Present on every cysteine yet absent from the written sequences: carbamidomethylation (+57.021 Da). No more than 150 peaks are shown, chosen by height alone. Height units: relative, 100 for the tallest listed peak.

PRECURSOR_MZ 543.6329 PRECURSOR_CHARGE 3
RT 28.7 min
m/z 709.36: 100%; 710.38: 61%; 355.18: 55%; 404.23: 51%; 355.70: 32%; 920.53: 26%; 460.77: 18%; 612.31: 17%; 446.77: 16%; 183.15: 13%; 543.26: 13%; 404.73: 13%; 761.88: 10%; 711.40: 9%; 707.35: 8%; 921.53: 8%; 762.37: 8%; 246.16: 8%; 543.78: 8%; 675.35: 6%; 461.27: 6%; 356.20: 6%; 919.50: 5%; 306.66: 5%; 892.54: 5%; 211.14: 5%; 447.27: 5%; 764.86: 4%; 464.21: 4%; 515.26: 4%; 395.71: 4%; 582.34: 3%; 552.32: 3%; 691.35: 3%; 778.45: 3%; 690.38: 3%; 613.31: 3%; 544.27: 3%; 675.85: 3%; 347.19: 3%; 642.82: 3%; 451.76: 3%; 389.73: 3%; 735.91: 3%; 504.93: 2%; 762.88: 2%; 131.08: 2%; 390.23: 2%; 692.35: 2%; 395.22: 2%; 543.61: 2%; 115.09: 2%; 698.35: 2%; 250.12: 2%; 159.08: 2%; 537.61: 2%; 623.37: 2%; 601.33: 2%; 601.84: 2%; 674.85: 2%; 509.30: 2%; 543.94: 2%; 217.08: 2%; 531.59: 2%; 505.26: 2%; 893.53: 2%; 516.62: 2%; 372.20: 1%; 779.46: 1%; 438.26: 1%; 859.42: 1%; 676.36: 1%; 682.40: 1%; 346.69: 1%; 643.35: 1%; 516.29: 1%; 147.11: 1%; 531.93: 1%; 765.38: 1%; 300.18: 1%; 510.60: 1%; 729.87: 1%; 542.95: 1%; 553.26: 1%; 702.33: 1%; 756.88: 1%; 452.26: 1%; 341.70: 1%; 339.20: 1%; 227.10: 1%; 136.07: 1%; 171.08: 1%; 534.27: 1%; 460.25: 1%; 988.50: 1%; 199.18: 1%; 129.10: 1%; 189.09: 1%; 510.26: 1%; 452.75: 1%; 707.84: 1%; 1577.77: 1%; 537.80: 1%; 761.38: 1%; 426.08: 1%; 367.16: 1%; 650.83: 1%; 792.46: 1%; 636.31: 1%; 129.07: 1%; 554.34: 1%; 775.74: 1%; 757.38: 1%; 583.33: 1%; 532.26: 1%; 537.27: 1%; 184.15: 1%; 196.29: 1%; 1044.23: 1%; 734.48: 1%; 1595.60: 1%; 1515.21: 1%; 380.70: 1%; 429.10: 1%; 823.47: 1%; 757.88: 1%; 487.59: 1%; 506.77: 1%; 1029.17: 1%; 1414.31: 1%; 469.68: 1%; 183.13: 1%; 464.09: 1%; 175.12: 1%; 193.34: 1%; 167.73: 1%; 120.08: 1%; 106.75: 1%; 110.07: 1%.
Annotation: 175.12 = y1; 246.16 = y2; 515.26 = y5; 612.31 = y6; 306.66 = y6++; 709.36 = y7; 355.18 = y7++; 919.50 = y9; 460.25 = y9++; 735.91 = y14++; 159.08 = b2; 372.20 = b4; 582.34 = b6; 710.38 = b7; 355.70 = b7++; 404.23 = b8++; 920.53 = b9; 460.77 = b9++; 509.30 = b10++; 691.35 = y7-H2O; 346.69 = b7-H2O++; 347.19 = b7-NH3++; 395.22 = b8-H2O++; 395.71 = b8-NH3++; 451.76 = b9-H2O++; 452.26 = b9-NH3++; 131.08 = a2; 682.40 = a7; 892.54 = a9; 129.07 = int(AG); 183.15 = int(PL-CO); 211.14 = int(PL); 339.20 = int(PLQ); 464.21 = int(PPGPD); 184.15 = int(PL-CO) isotope; 356.20 = b7++ isotope; 404.73 = b8++ isotope; 461.27 = b9++ isotope; 583.33 = b6 isotope; 613.31 = y6 isotope; 893.53 = a9 isotope; 921.53 = b9 isotope
First choice: SAGRPLQPLPPGPDAR
Certainty: very strong, 99%
Calculated monoisotopic mass: 1627.8794 Da | Mass error: -1.6 ppm | Share of listed intensity explained: 71% | Neutral mass: 1627.877 Da | Order not fixed by the main ion series: S1-A2, G3-R4, P5-L6, G12-D14

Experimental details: Conditions of this sample: run type: standard. Fragmentation was done with HCD. The peptides are synthetic standards.